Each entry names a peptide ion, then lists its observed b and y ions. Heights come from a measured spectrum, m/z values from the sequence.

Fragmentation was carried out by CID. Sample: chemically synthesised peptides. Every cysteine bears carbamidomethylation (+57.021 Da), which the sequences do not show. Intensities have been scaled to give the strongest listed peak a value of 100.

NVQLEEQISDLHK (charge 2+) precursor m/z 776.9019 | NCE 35
284.172 10 y2
342.177 31 b3
397.256 20 y3
455.261 21 b4
485.254 1 y8²⁺
512.283 30 y4
549.775 2 y9²⁺
584.304 13 b5
599.315 100 y5
606.317 3 y10²⁺
670.346 81 y11²⁺
703.849 2 b12²⁺
712.399 39 y6
713.346 31 b6
719.880 24 y12²⁺
840.457 29 y7
841.405 28 b7
954.489 42 b8
969.500 63 y8
1041.521 11 b9
1098.543 85 y9
1156.548 8 b10
1211.627 63 y10
1269.632 10 b11
1339.685 21 y11
1406.691 19 b12

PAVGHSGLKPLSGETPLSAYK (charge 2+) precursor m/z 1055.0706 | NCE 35
381.213 2 y3
462.246 9 b5
468.245 7 y4
549.278 5 b6
581.329 3 y5
606.299 4 b7
678.382 27 y6
716.383 2 b15²⁺
719.383 29 b8
752.424 1 y14²⁺
779.430 17 y7
780.935 5 y15²⁺
821.452 4 b17²⁺
824.451 3 y16²⁺
847.478 45 b9
864.968 5 b18²⁺
892.981 10 y17²⁺
900.486 22 b19²⁺
908.472 4 y8
921.491 17 y18²⁺
944.531 2 b10
965.494 9 y9
971.026 19 y19²⁺
982.018 39 b20²⁺
1006.544 4 y20²⁺
1144.647 8 b12
1165.610 4 y11
1201.669 3 b13
1262.663 100 y12
1330.711 16 b14
1390.758 20 y13
1431.759 22 b15
1503.842 3 y14
1560.863 12 y15
1641.896 8 b17
1647.895 13 y16
1728.928 3 b18
1799.965 3 b19
1841.976 2 y18

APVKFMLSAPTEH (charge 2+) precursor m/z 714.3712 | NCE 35
268.166 11 b3
285.119 6 y2
377.690 3 y7²⁺
386.167 5 y3
396.261 23 b4
437.746 1 b8²⁺
473.265 1 b9²⁺
483.220 95 y4
521.791 3 b10²⁺
543.329 20 b5
554.257 48 y5
572.315 6 b11²⁺
580.792 59 y10²⁺
630.326 21 y11²⁺
636.836 5 b12²⁺
641.289 87 y6
674.369 44 b6
678.853 33 y12²⁺
754.373 52 y7
787.453 84 b7
874.486 52 b8
885.413 72 y8
945.523 92 b9
1032.482 100 y9
1042.575 4 b10
1143.623 8 b11
1160.577 22 y10
1259.645 8 y11
1272.666 61 b12

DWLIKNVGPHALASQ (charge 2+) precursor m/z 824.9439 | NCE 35
234.108 1 y2
302.114 35 b2
305.146 4 y3
415.198 53 b3
418.230 10 y4
435.248 3 b7²⁺
463.758 1 b8²⁺
489.267 7 y5
497.259 1 y10²⁺
512.285 6 b9²⁺
528.282 19 b4
561.307 3 y11²⁺
580.814 7 b10²⁺
616.333 26 b11²⁺
617.849 14 y12²⁺
626.326 17 y6
656.377 4 b5
672.875 39 b12²⁺
674.391 28 y13²⁺
708.393 72 b13²⁺
723.378 42 y7
751.909 100 b14²⁺
767.430 93 y14²⁺
770.420 21 b6
780.400 93 y8
869.488 29 b7
879.468 11 y9
926.509 21 b8
993.511 53 y10
1023.562 4 b9
1121.606 53 y11
1160.621 15 b10
1231.658 18 b11
1234.690 26 y12
1344.742 10 b12
1347.774 4 y13
1415.779 6 b13
1502.811 21 b14

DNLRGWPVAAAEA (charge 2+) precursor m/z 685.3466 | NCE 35
219.098 2 y2
290.135 4 y3
343.161 4 b3
361.172 3 y4
371.685 2 b6²⁺
432.209 5 y5
469.746 2 b8²⁺
499.262 3 b4
505.264 3 b9²⁺
531.277 2 y6
540.783 12 b10²⁺
556.284 3 b5
570.812 4 y11²⁺
576.301 45 b11²⁺
628.330 33 y7
640.823 100 b12²⁺
742.363 30 b6
839.416 1 b7
871.431 2 y9
938.484 16 b8
1009.521 16 b9
1027.532 2 y10
1080.558 15 b10
1151.596 17 b11

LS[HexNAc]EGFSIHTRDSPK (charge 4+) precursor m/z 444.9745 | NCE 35
201.447 25 y5³⁺
331.198 5 y3
347.521 3 y9³⁺
352.190 4 y6²⁺
415.551 5 y11³⁺
420.720 11 y7²⁺
458.565 8 y12³⁺
477.262 4 y8²⁺
482.900 1 b11³⁺
520.778 20 y9²⁺
537.759 2 b8²⁺
555.269 4 y13³⁺
590.267 1 b4
594.312 11 y10²⁺
602.326 2 y5
622.823 67 y11²⁺
687.344 100 y12²⁺
703.373 1 y6
723.847 4 b11²⁺
737.335 1 b5

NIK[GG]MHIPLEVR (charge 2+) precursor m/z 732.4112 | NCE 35
228.134 1 b2
274.187 19 y2
403.230 2 y3
426.231 1 b6²⁺
470.272 15 b3
497.779 4 y8²⁺
516.314 2 y4
595.821 8 b9²⁺
601.313 16 b4
613.367 100 y5
618.848 49 y9²⁺
645.355 1 b10²⁺
675.390 20 y10²⁺
726.451 15 y6
738.372 2 b5
851.456 54 b6
863.510 29 y7
948.508 1 b7
994.550 27 y8
1190.635 18 b9
1236.688 5 y9
1289.703 5 b10

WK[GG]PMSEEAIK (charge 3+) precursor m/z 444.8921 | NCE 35
147.113 15 y1
215.116 4 b2²⁺
230.642 3 y4²⁺
260.197 9 y2
263.642 3 b3²⁺
295.163 6 y5²⁺
329.163 40 b4²⁺
331.234 29 y3
338.679 42 y6²⁺
372.679 16 b5²⁺
404.199 4 y7²⁺
429.224 100 b2
437.200 13 b6²⁺
452.726 48 y8²⁺
460.277 59 y4
501.721 14 b7²⁺
526.277 2 b3
537.240 23 b8²⁺
573.795 14 y9²⁺
589.319 44 y5
593.782 23 b9²⁺
657.318 26 b4
676.351 95 y6
744.350 7 b5
807.392 3 y7
873.392 2 b6
904.444 2 y8
1073.472 2 b8

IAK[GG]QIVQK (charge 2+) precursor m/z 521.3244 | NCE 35
147.113 1 y1
185.128 6 b2
244.166 10 y4²⁺
275.171 14 y2
278.166 3 b4²⁺
374.240 27 y3
384.242 6 b6²⁺
427.266 34 b3
429.264 100 y6²⁺
448.272 9 b7²⁺
464.782 77 y7²⁺
487.324 23 y4
555.325 9 b4
615.382 40 y5
668.409 27 b5
767.477 20 b6
857.520 14 y6
895.536 30 b7
928.557 5 y7

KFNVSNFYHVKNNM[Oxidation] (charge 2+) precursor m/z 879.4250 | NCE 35
276.171 2 b2
280.096 5 y2
390.214 3 b3
394.139 15 y3
461.216 6 y7²⁺
489.282 9 b4
522.234 49 y4
569.277 9 b9²⁺
576.314 6 b5
618.812 8 b10²⁺
621.302 32 y5
635.288 4 y10²⁺
682.859 10 b11²⁺
684.822 2 y11²⁺
690.357 6 b6
739.881 19 b12²⁺
741.843 29 y12²⁺
758.361 45 y6
796.902 100 b13²⁺
815.378 70 y13²⁺
837.425 16 b7
921.425 27 y7
1000.489 33 b8
1068.493 16 y8
1137.548 43 b9
1182.536 11 y9
1236.616 80 b10
1269.568 29 y10
1364.711 30 b11
1368.636 6 y11
1478.754 4 b12
1482.679 4 y12
1592.797 1 b13
1629.748 1 y13

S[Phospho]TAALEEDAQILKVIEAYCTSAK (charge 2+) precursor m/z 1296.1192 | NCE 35
406.230 8 y4
411.128 2 b4
524.212 1 b5
566.260 50 y5
635.329 6 y11²⁺
653.254 7 b6
691.871 2 y12²⁺
725.845 6 b13²⁺
729.324 45 y6
748.413 3 y13²⁺
775.379 8 b14²⁺
782.297 6 b7
800.361 90 y7
812.442 3 y14²⁺
847.961 33 y15²⁺
897.324 14 b8
905.474 22 y16²⁺
929.403 75 y8
931.961 11 b17²⁺
968.361 4 b9
969.996 30 y17²⁺
1013.493 3 b18²⁺
1034.517 28 y18²⁺
1042.487 93 y9
1091.059 51 y19²⁺
1093.508 29 b19²⁺
1096.419 3 b10
1126.578 45 y20²⁺
1141.556 100 y10
1144.032 10 b20²⁺
1162.096 58 y21²⁺
1209.504 21 b11
1212.620 91 y22²⁺
1223.066 9 b22²⁺
1269.651 80 y11
1322.588 5 b12
1382.735 66 y12
1450.682 4 b13
1495.819 41 y13
1549.751 11 b14
1623.877 26 y14
1662.835 14 b15
1694.915 81 y15
1791.878 27 b16
1809.942 19 y16
1862.915 10 b17
1938.984 13 y17